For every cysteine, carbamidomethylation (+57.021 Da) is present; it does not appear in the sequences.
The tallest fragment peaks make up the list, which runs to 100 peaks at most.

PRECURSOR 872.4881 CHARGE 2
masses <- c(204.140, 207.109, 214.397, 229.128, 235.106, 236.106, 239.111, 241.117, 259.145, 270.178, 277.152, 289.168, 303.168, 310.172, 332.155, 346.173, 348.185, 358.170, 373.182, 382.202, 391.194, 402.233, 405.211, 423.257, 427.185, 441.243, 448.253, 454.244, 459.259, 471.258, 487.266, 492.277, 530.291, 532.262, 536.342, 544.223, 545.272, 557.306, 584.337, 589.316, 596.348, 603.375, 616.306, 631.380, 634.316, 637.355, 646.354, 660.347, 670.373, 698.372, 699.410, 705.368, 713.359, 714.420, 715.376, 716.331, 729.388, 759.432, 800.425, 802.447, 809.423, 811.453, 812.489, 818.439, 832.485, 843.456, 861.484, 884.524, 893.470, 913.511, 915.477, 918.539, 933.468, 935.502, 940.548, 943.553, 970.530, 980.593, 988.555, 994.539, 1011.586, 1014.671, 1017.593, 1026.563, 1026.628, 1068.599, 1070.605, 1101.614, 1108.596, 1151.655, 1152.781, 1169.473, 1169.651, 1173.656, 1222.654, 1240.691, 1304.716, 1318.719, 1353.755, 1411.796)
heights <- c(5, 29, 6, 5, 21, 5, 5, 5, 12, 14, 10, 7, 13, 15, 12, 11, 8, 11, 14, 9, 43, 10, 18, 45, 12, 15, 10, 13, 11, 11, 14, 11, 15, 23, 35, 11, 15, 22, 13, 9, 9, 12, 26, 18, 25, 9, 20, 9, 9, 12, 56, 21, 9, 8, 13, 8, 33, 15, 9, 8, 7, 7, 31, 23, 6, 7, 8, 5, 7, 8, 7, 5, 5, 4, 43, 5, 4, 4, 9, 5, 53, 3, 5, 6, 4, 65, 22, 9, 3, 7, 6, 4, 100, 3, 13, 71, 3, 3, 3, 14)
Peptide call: SFVGLATGAGALYLLYK
Confidence: confident
Could also be: nothing close
Precursor error: +0.5 ppm | Share of listed intensity explained: 49% | Backbone bonds with an ion: 12 of 16 | Protein match: Armadillo repeat-containing protein 12 (Armc12, Q80X86) | Location: 17-33 | Observed mass: 1742.962 Da | Stretches of unproven order: S1-F2, V3-G4, G10-A11, Y16-K17
Peak labels:
- y2+, 310.172
- y3+, 423.257
- y4+, 536.342
- y5+, 699.410
- y6+, 812.489
- y8+, 940.548
- y9+, 1011.586
- y10+, 1068.599
- y11+, 1169.651
- y12+, 1240.691
- y13+, 1353.755
- b2+, 235.106
- b4+, 391.194
- y9-NH3+, 994.539
- y11-H2O+, 1151.655
- y12-H2O+, 1222.654
- b4-H2O+, 373.182
- b6-H2O+, 557.306
- b8-H2O+, 715.376
- a2+, 207.109
- internal VGL, 270.178
- internal LY, 277.152
- internal GALY, 405.211
- b2+ M+1, 236.106

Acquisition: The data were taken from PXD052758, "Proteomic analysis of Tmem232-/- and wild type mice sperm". Organism: Mus musculus. Digestion: trypsin. Mass spectrometer used: timsTOF Pro. Fragment m/z values are singly charged equivalents where a charge could be assigned, and as recorded otherwise.